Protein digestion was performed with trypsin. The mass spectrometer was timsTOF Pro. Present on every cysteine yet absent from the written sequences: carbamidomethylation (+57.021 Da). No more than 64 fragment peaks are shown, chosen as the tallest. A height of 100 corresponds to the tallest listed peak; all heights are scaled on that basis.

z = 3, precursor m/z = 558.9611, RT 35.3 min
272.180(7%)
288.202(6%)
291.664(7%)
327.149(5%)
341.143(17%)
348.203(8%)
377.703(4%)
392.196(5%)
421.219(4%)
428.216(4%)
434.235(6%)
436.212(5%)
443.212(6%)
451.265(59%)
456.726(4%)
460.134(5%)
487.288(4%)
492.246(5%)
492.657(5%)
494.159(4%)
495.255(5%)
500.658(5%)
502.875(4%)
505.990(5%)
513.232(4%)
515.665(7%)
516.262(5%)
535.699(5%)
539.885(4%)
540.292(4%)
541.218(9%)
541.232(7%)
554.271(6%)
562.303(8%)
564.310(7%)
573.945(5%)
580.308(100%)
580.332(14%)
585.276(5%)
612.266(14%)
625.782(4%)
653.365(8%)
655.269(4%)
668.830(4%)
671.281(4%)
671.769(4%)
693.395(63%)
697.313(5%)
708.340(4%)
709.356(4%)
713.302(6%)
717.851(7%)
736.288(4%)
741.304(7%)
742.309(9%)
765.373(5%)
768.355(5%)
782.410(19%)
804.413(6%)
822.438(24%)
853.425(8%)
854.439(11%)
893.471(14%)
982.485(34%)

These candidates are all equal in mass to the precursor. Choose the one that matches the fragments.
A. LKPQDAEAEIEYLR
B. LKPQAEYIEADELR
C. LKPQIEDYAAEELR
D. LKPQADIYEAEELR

Option A, LKPQDAEAEIEYLR. Matching b and y ions: 11 for A, 2 for B, 2 for C and 3 for D.

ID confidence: confident, 99%
Ions assigned: 288.202 (y_2), 451.265 (y_3), 580.308 (y_4), 693.395 (y_5), 822.438 (y_6), 893.471 (y_7), 668.830 (y_11++), 291.664 (b_5++), 653.365 (b_6), 782.410 (b_7), 982.485 (b_9), 434.235 (y_3-NH3), 562.303 (y_4-H2O), 804.413 (y_6-H2O), 708.340 (y_12-H2O++), 564.310 (b_5-H2O), 765.373 (b_7-NH3), 341.143 (int. PQD), 443.212 (int. EAEI), 612.266 (int. PQDAEA)